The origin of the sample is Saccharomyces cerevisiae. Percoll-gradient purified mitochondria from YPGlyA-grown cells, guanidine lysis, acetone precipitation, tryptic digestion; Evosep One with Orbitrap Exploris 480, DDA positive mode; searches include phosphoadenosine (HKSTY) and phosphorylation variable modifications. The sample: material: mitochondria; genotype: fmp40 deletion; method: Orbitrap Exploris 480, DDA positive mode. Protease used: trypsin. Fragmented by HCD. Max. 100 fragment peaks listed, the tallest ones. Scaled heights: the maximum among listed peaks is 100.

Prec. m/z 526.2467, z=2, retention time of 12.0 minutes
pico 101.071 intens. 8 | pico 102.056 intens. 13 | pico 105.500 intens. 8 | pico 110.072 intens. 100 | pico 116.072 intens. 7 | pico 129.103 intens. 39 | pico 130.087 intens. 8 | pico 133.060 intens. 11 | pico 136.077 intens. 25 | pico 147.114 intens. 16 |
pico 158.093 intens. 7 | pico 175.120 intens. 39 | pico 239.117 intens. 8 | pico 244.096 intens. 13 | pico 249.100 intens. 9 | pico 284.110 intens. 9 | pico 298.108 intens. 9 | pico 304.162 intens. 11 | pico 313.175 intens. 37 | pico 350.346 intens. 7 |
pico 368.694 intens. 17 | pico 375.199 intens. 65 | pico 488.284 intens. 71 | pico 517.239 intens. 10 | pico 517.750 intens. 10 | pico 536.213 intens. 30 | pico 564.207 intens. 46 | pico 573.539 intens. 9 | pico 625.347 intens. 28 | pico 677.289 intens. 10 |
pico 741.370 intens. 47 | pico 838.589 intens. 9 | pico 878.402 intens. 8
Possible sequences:
- [Gln->pyro-Glu]-QADEHLAER, 99%
Bond coverage: 6 of 8
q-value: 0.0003
Organism: Saccharomyces cerevisiae
Order not fixed by the main ion series: Q1-D3
Annotation: 110.072 immonium H | 488.284 y4 | 375.199 y3 | 564.207 b5 | 175.120 y1 | 313.175 y5^2 | 536.213 a5 | 625.347 y5 | 368.694 y6-H2O^2 | 102.056 immonium E | 304.162 y2 | 517.239 p-H2O^2 | 677.289 b6 | 298.108 b3 | 101.071 immonium Q | 158.093 y1-NH3